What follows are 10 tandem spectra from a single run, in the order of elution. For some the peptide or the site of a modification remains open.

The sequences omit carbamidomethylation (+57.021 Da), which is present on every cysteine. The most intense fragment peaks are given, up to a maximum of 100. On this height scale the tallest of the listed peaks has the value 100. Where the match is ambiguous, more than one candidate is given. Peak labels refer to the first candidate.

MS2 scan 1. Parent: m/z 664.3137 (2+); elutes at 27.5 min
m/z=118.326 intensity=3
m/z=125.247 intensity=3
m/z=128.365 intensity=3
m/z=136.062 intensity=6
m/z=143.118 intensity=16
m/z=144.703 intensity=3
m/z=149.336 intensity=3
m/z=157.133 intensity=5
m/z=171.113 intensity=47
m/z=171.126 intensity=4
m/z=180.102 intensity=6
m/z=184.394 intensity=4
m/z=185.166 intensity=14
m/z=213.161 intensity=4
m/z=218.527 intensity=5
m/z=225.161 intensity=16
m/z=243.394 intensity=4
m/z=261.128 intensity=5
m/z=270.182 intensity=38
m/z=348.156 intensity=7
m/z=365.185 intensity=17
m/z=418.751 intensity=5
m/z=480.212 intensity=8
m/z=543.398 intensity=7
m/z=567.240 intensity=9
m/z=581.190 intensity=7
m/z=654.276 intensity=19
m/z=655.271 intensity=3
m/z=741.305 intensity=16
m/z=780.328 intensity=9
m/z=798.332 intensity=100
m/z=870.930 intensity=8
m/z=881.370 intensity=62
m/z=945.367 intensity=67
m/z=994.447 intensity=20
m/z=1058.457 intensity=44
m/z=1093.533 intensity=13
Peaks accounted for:
- y2, 365.185
- y3, 480.212
- y4, 567.240
- y5, 654.276
- y6, 741.305
- y7, 798.332
- y8, 945.367
- y9, 1058.457
- b2, 171.113
- b3, 270.182
- y2-NH3, 348.156
- y7-H2O, 780.328
- y8-CH4SO, 881.370
- y9-CH4SO, 994.447
- a2, 143.118
- int(VI-CO), 185.166
- int(VI), 213.161
- int(IM[+15.9949]), 261.128
Best candidate: VAVIM[+15.9949]GSSSDW[+31.9898]K [0.90]
Formula: C56H90N14O21S | Calculated mass: 1326.6126 Da | Observed mass: 1326.613 Da

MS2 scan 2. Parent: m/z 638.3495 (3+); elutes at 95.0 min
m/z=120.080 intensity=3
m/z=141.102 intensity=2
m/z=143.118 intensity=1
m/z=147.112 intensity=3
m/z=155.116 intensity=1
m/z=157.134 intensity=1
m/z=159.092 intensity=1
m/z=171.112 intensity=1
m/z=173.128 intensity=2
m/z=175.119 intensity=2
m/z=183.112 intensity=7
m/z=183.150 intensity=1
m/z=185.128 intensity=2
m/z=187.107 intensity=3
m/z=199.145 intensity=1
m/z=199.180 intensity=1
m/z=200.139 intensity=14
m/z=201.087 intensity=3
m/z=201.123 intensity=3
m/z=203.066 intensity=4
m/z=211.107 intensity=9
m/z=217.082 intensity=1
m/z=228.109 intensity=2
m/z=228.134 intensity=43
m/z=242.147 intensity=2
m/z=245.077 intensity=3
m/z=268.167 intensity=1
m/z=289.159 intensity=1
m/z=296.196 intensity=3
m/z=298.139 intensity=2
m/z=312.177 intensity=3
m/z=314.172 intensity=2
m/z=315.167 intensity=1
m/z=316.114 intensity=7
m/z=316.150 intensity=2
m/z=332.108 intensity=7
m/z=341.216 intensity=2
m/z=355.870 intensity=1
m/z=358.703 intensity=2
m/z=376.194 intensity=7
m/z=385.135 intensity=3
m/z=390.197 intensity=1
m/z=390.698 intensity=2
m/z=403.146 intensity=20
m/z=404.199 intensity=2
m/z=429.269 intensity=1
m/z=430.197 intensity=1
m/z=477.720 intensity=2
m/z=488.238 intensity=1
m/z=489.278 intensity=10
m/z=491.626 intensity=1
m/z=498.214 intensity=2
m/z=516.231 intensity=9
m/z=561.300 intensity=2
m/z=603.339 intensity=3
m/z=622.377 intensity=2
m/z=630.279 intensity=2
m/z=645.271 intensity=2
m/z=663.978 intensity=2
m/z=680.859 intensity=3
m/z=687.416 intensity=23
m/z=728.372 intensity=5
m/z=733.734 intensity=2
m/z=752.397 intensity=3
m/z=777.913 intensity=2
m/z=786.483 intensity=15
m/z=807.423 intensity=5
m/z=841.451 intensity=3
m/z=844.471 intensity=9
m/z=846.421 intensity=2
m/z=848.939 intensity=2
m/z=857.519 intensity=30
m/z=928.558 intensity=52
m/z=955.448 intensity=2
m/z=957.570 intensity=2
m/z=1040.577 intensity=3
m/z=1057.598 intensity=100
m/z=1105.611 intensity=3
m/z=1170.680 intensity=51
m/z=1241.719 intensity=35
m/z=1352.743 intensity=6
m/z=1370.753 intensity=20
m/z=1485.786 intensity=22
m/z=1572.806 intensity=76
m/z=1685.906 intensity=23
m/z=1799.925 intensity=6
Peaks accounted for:
- y1, 175.119
- y2, 289.159
- y3, 376.194
- y4, 489.278
- y5, 687.416
- y6, 786.483
- y7, 857.519
- y7(2+), 429.269
- y8, 928.558
- y9, 1057.598
- y10, 1170.680
- y11, 1241.719
- y12, 1370.753
- y13, 1485.786
- y14, 1572.806
- y15, 1685.906
- y16, 1799.925
- b2, 228.134
- b3, 341.216
- y9-NH3, 1040.577
- y12-H2O, 1352.743
- y14-H2O(2+), 777.913
- b2-NH3, 211.107
- a2, 200.139
- int(AV-CO), 143.118
- int(AI-CO), 157.134
- int(AV), 171.112
- int(IS-CO), 173.128
- int(IS-H2O), 183.112
- int(AI), 185.128
- int(EA), 201.087
- int(IS), 201.123
- int(SD), 203.066
- int(DE-CO), 217.082
- int(DE), 245.077
- int(ISD-H2O), 298.139
- int(EAI), 314.172
- int(NIS), 315.167
- int(DEA), 316.114
- int(ISD), 316.150
- int(SDE), 332.108
- int(SDEA), 403.146
Best candidate: INISDEAIEAAVK[+70.0419]LSNR [0.90]
Formula: C82H141N23O29 | Calculated mass: 1912.0266 Da | Observed mass: 1912.027 Da

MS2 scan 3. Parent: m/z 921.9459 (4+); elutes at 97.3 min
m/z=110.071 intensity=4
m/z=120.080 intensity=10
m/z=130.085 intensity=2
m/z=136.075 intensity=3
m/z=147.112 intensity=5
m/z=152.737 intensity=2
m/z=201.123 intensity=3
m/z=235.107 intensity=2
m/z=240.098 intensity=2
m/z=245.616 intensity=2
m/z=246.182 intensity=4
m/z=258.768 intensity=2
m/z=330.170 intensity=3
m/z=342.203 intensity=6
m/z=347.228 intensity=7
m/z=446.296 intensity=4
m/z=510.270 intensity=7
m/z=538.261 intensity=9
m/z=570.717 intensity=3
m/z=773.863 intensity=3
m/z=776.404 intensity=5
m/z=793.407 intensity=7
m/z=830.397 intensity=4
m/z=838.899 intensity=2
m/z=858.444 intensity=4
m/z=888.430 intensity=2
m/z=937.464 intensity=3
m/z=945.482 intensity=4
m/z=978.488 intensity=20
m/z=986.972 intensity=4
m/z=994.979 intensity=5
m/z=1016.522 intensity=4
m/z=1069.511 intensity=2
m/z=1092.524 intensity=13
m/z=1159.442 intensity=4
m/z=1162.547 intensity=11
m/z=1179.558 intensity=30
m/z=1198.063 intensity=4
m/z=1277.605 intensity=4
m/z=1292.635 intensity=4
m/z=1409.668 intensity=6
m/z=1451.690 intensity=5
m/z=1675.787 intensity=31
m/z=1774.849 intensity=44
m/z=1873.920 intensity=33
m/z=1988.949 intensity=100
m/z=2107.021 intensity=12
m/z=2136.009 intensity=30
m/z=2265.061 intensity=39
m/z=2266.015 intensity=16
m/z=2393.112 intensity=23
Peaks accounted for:
- y1, 147.112
- y2, 246.182
- y3, 347.228
- y4, 446.296
- y6, 793.407
- y8, 978.488
- y9, 1092.524
- y10, 1179.558
- y11, 1292.635
- b2, 201.123
- b3, 330.170
- b5, 538.261
- b13, 1409.668
- b14(2+), 773.863
- b15, 1675.787
- b16, 1774.849
- b17, 1873.920
- b17(2+), 937.464
- b18, 1988.949
- b18(2+), 994.979
- b19, 2136.009
- b20, 2265.061
- b21, 2393.112
- y1-NH3, 130.085
- y10-NH3, 1162.547
- a5, 510.270
- immonium H, 110.071
- immonium F, 120.080
Best candidate: SIEAHPNATVQFNHEVVDFEQLSNGQW[+31.9898]EVTVK [0.85]
Formula: C162H242N44O55 | Calculated mass: 3683.7492 Da | Observed mass: 3683.754 Da

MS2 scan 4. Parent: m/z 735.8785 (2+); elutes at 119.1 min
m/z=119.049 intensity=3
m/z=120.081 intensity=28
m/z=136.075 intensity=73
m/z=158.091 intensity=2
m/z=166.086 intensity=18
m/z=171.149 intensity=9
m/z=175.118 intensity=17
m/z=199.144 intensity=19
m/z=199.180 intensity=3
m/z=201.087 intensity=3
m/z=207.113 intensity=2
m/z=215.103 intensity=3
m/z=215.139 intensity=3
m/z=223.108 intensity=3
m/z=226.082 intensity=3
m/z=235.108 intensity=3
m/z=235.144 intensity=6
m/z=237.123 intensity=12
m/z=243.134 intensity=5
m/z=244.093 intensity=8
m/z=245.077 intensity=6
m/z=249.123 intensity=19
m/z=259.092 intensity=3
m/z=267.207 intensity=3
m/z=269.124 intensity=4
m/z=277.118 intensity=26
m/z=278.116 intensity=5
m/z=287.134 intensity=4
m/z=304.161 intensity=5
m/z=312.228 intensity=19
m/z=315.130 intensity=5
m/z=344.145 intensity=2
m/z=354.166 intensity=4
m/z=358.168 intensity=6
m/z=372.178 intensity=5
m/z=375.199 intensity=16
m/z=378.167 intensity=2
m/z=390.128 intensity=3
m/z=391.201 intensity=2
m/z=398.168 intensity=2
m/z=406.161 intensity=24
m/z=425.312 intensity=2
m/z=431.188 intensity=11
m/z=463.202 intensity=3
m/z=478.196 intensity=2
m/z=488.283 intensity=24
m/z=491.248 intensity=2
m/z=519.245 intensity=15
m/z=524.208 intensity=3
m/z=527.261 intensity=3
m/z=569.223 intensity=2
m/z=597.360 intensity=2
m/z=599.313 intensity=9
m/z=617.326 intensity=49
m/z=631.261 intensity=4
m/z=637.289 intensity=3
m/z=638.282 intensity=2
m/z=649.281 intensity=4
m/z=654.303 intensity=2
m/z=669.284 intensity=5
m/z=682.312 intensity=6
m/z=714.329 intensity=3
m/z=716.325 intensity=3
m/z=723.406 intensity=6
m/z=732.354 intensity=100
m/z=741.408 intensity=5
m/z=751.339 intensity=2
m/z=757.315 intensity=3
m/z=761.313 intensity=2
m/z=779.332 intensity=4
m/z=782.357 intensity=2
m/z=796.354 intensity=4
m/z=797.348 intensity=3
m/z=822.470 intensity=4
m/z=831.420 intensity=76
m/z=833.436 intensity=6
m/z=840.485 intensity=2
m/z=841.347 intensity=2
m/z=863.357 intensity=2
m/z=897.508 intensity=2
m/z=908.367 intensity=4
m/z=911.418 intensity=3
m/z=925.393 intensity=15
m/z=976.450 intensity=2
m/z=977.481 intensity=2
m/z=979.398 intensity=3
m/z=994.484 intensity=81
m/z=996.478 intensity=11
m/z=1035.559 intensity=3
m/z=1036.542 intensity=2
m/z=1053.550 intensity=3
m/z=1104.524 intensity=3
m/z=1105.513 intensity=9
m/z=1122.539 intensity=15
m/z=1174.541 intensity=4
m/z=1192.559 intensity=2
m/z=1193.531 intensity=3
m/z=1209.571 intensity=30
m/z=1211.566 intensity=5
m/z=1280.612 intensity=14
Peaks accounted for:
- y1, 166.086
- y2, 237.123
- b2, 199.144
- b3, 312.228
- b4, 425.312
- b6, 597.360
- b8, 741.408
- b9, 840.485
- b10, 897.508
- b8-H2O, 723.406
- b9-H2O, 822.470
- b12-H2O, 1053.550
- a2, 171.149
- immonium F, 120.081
- immonium Y, 136.075
Best candidate: VVLIGDGSVGSSYAF [0.98]
Formula: C67H103N15O22 | Calculated mass: 1469.7402 Da | Observed mass: 1469.742 Da

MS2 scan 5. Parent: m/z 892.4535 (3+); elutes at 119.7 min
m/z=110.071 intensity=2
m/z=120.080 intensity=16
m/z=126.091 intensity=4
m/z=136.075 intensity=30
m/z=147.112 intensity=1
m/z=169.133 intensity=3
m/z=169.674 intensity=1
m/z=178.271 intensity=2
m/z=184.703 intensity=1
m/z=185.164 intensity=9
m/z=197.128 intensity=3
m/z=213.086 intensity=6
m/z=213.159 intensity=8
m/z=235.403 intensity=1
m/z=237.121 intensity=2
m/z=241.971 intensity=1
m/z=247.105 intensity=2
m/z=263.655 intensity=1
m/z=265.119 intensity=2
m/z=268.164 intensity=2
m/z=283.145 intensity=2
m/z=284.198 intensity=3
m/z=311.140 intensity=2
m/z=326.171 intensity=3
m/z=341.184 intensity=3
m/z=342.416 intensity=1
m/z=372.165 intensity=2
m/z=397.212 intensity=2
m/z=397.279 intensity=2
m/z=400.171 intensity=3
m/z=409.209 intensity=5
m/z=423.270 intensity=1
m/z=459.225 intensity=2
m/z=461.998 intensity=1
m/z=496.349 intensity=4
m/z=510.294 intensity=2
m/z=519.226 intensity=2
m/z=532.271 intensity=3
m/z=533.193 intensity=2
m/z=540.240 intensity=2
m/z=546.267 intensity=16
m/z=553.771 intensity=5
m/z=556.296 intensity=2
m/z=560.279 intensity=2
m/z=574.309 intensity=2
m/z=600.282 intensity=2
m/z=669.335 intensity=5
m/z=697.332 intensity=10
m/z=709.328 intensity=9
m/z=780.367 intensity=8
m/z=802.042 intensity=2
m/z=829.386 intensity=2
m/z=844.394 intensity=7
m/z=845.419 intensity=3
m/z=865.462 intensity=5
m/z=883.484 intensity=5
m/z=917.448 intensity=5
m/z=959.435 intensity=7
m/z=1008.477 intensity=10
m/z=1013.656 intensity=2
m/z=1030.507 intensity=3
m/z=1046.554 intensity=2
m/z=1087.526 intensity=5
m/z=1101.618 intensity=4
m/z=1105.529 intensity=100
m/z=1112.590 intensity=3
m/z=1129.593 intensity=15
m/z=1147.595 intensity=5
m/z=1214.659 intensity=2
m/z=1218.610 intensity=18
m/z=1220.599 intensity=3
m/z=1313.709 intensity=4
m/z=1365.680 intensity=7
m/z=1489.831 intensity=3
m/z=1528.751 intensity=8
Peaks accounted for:
- y1, 147.112
- y3, 409.209
- y4, 546.267
- y5, 709.328
- y6, 780.367
- y8, 1008.477
- y9, 1105.529
- y10, 1218.610
- y11, 1365.680
- y12, 1528.751
- b2, 213.159
- b4, 496.349
- b8, 883.484
- b9, 1046.554
- b10, 1147.595
- b10(2+), 574.309
- y4-NH3(2+), 265.119
- y9-H2O, 1087.526
- b10-H2O, 1129.593
- a2, 185.164
- int(PD), 213.086
- int(YF-CO), 283.145
- int(IK[+42.0106]), 284.198
- int(YF), 311.140
- int(LPD), 326.171
- int(AYH), 372.165
- int(LIK[+42.0106]), 397.279
- int(PDIAYH), 697.332
- immonium H, 110.071
- immonium F, 120.080
- immonium K(ac)-NH3, 126.091
- immonium Y, 136.075
Best candidate: VLIK[+42.0106]NDGTYTYFLPDIAYHFDK [0.75]; alternatively [+42.0106]-VLIKNDGTYTYFLPDIAYHFDK [0.05]
The fragments leave the site open.
Observed mass: 2674.339 Da

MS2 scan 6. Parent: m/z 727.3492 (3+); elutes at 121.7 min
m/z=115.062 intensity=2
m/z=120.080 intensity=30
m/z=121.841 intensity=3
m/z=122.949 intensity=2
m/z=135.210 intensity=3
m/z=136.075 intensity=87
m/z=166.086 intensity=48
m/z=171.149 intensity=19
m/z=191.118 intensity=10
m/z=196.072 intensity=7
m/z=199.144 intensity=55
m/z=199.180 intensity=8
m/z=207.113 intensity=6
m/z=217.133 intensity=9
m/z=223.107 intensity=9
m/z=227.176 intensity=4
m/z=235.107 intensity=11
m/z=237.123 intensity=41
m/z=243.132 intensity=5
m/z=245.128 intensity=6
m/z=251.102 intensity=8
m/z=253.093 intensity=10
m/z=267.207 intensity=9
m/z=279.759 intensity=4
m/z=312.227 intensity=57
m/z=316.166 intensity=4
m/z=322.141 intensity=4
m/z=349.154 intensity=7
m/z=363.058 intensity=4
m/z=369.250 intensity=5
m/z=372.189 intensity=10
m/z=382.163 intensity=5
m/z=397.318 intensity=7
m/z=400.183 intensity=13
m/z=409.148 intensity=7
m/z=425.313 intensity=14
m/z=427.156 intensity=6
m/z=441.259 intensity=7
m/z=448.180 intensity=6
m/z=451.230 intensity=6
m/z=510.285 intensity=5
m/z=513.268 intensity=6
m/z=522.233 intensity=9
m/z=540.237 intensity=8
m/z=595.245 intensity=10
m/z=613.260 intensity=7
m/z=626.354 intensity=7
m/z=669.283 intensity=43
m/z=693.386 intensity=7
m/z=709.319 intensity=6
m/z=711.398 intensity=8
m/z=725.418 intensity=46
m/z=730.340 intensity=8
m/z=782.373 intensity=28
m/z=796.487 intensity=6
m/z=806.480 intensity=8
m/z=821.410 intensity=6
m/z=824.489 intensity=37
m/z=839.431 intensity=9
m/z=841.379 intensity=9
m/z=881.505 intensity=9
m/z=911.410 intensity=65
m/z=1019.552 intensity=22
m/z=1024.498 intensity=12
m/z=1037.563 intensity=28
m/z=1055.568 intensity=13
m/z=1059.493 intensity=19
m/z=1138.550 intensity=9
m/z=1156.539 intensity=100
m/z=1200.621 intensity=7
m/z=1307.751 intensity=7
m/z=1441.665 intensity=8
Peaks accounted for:
- y4, 451.230
- y7, 841.379
- y9, 1059.493
- y10, 1156.539
- b2, 253.093
- b4, 427.156
- b5, 540.237
- b6, 669.283
- b7, 782.373
- b8, 911.410
- b9, 1024.498
- y6-NH3, 709.319
- y10-H2O, 1138.550
- b4-H2O, 409.148
- b5-H2O, 522.233
- int(PFA), 316.166
- immonium F, 120.080
Best candidate: DHSSIEIELPFADQFW[+3.9949]GGK [0.75]
Observed mass: 2179.026 Da

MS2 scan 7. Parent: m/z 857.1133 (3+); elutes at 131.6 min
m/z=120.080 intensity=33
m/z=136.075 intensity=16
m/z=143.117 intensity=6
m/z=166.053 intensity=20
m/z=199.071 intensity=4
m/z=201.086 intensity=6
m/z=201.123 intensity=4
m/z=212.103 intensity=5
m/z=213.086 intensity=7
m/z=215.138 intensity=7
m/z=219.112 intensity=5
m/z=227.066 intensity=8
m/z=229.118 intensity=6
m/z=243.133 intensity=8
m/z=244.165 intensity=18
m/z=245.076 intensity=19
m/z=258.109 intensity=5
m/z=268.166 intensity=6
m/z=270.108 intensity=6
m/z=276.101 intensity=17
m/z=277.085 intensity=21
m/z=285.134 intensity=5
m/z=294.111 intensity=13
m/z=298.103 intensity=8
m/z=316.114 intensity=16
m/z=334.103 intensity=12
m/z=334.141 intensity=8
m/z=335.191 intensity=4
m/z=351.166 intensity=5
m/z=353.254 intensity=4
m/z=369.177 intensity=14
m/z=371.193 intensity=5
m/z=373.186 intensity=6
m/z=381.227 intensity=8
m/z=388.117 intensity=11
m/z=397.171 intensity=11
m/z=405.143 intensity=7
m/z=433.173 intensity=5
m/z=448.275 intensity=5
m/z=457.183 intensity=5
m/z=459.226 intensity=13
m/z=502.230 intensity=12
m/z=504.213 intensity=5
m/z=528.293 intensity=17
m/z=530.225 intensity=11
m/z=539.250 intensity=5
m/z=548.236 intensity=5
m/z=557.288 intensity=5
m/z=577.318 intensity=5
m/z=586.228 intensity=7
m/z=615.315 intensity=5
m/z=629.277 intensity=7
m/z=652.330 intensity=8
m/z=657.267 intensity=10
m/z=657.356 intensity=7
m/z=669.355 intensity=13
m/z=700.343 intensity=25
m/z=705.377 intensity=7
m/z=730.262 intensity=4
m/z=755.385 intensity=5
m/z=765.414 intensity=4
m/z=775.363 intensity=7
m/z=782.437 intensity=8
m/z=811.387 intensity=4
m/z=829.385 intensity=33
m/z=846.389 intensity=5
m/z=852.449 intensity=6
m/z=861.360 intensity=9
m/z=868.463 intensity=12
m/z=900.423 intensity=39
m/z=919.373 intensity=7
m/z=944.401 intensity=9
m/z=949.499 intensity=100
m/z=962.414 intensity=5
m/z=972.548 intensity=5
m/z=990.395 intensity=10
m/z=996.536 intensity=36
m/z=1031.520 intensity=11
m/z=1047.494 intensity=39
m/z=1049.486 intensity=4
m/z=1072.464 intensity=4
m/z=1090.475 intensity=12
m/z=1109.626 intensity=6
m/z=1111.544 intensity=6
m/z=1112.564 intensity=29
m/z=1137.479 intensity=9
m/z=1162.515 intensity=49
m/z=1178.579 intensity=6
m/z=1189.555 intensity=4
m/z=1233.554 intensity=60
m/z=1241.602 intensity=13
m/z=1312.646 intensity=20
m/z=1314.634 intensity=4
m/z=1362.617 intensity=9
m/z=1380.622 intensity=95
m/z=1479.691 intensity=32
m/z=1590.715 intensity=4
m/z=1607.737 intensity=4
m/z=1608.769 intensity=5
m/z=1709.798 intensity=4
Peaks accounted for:
- y3, 335.191
- y4, 448.275
- y5, 577.318
- y6, 705.377
- y7, 852.449
- y8, 949.499
- y9, 1112.564
- y10, 1241.602
- y11, 1312.646
- b2, 243.133
- b6, 669.355
- b7, 782.437
- b9, 996.536
- b10, 1109.626
- b6-NH3, 652.330
- b7-NH3, 765.414
- a2, 215.138
- int(EIQ), 371.193
- int(PFQ), 373.186
- int(PFQE), 502.230
- int(PFQEI), 615.315
- immonium F, 120.080
- immonium Y, 136.075
Best candidate: IEIQNALVDLM[+15.9949]AEYPFQEISTK isolated at M+1 [0.90]
Formula: C115H182N26O38S | Calculated mass: 2567.2829 Da | Observed mass: 2568.318 Da (M+1 peak)

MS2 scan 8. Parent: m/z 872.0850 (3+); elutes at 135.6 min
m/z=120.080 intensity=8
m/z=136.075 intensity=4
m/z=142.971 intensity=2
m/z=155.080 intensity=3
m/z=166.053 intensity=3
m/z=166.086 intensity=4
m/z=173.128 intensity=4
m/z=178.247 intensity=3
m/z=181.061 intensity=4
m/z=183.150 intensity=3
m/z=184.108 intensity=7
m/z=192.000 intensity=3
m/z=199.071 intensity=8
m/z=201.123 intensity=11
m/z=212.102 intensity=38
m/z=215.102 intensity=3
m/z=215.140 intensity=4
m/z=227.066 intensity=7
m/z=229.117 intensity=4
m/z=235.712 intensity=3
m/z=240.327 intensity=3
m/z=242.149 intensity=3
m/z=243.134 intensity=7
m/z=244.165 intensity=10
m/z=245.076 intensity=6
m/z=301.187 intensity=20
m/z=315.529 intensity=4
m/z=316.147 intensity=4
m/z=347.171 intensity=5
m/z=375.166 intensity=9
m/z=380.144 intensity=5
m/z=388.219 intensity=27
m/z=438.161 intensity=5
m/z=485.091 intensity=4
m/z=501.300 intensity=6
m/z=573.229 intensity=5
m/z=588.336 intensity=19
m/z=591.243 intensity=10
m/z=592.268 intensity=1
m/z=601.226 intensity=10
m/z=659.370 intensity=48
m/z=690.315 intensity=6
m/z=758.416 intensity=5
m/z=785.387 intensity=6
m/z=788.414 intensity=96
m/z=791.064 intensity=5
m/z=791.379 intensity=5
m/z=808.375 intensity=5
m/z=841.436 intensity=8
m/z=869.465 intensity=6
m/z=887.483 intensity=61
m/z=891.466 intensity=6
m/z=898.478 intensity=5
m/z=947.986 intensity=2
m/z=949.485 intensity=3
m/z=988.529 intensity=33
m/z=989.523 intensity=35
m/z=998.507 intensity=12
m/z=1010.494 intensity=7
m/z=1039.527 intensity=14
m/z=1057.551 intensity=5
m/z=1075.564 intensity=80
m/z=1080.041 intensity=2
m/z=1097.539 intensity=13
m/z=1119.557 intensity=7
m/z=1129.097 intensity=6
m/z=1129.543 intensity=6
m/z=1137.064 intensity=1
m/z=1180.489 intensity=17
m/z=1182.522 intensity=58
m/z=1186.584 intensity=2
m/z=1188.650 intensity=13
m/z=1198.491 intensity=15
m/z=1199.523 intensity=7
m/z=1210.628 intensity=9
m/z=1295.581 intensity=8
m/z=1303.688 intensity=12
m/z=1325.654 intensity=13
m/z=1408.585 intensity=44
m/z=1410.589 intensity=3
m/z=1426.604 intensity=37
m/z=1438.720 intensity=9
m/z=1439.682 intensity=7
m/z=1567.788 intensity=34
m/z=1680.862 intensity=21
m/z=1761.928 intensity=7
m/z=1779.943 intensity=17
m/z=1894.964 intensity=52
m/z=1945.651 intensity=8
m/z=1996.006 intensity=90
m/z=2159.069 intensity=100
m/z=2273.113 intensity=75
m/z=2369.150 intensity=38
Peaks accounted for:
- y2, 244.165
- y3, 301.187
- y4, 388.219
- y5, 501.300
- y6, 588.336
- y7, 659.370
- y8, 788.414
- y9, 887.483
- y10, 988.529
- y11, 1075.564
- y12, 1188.650
- y13, 1325.654
- y14, 1438.720
- y15, 1567.788
- y16, 1680.862
- y17, 1779.943
- y18, 1894.964
- y18(2+), 947.986
- y19, 1996.006
- y19(2+), 998.507
- y20, 2159.069
- y20(2+), 1080.041
- y21, 2273.113
- y21(2+), 1137.064
- b2, 245.076
- b12, 1426.604
- y5-H2O(2+), 242.149
- y9-H2O, 869.465
- y11-H2O, 1057.551
- y17-H2O, 1761.928
- b2-H2O, 227.066
- b4-H2O, 438.161
- b5-H2O, 601.226
- b12-H2O, 1408.585
- int(GP), 155.080
- int(LS-CO), 173.128
- int(PN-CO), 184.108
- int(LS), 201.123
- int(PN), 212.102
- int(DV), 215.102
- int(IE-CO), 215.140
- int(VE), 229.117
- int(IE), 243.134
- int(PNY), 375.166
- int(YTD), 380.144
- int(PNYTD), 591.243
- immonium Y, 136.075
Best candidate: EDPNYTDVIELDLSTVEASLSGPK with a sodium ion in place of a proton (+21.982 Da); the site is not settled [0.90]
Observed mass: 2613.233 Da

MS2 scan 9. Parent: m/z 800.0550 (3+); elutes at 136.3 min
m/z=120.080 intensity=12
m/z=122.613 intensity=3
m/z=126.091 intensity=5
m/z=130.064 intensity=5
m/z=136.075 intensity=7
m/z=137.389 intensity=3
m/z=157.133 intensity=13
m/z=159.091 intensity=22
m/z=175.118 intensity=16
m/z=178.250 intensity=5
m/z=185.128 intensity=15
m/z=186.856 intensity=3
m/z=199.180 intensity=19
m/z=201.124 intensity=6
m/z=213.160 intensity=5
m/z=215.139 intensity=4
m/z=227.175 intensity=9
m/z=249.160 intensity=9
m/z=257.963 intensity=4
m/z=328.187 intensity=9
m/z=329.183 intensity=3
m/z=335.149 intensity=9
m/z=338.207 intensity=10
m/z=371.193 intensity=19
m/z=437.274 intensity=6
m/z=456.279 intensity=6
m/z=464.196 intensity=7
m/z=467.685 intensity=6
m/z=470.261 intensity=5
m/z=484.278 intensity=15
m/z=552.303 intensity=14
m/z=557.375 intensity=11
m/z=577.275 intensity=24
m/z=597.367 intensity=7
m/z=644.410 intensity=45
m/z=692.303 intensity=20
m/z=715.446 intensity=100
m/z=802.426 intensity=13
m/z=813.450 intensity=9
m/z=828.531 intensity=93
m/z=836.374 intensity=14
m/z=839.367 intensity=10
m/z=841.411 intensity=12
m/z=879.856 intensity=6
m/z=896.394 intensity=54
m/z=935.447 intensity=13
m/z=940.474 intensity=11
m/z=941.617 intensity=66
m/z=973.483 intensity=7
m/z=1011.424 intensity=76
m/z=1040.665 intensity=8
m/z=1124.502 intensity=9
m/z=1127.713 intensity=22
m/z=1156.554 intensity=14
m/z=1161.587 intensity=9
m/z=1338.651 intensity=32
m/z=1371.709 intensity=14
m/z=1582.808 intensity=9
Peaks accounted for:
- y1, 175.118
- y2, 335.149
- y3, 464.196
- y4, 577.275
- y5, 692.303
- y6, 839.367
- y7, 896.394
- y8, 1011.424
- y9, 1124.502
- b2, 227.175
- b5, 484.278
- b6, 597.367
- a2, 199.180
- a5, 456.279
- int(DLV), 328.187
- int(IAAD), 371.193
- immonium F, 120.080
- immonium W, 159.091
Best candidate: LIAADLVEFDWLDGFDIECR isolated at M+1 [0.99]
Formula: C109H161N25O34S | Calculated mass: 2396.1358 Da | Observed mass: 2397.143 Da (M+1 peak)

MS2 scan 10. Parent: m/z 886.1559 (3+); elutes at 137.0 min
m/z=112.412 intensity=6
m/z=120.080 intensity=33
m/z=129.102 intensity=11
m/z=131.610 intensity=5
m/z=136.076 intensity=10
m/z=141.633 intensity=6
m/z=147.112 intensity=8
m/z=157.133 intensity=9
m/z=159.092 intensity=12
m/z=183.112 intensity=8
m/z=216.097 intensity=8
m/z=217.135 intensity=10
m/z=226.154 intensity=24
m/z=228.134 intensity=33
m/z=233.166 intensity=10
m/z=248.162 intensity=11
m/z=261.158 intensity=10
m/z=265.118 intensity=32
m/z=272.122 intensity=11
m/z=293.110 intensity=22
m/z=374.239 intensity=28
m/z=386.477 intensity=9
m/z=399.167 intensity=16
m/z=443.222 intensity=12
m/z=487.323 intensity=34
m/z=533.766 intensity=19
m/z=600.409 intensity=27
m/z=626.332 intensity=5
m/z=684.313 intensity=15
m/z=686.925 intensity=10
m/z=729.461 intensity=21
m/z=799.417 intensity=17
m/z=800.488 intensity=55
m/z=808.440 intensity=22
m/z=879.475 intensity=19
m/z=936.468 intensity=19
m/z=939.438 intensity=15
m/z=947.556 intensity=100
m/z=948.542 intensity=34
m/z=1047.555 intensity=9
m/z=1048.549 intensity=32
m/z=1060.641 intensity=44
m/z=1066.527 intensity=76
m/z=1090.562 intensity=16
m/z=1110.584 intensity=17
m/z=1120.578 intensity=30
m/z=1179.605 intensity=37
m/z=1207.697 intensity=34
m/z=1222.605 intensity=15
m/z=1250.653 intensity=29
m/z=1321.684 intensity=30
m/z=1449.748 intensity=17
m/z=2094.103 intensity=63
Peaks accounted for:
- y1, 147.112
- y3, 374.239
- y4, 487.323
- y5, 600.409
- y6, 729.461
- y7, 800.488
- y8, 947.556
- y9, 1060.641
- y10, 1207.697
- b2, 228.134
- b4, 443.222
- b9, 1066.527
- b9(2+), 533.766
- b10, 1179.605
- b11, 1250.653
- b12, 1321.684
- b13, 1449.748
- y1-H2O, 129.102
- int(NT), 216.097
- int(PK), 226.154
- int(FL-CO), 233.166
- int(FL), 261.158
- int(PWD), 399.167
- immonium F, 120.080
- immonium W, 159.092
Best candidate: INTNPKPWDIAAQFLFAELLNLK [0.99]
Formula: C126H194N30O33 | Calculated mass: 2655.4425 Da | Observed mass: 2655.446 Da

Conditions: The sample is from Staphylococcus aureus. Peptides were produced with trypsin as the protease. The data come from Orbitrap Fusion Lumos.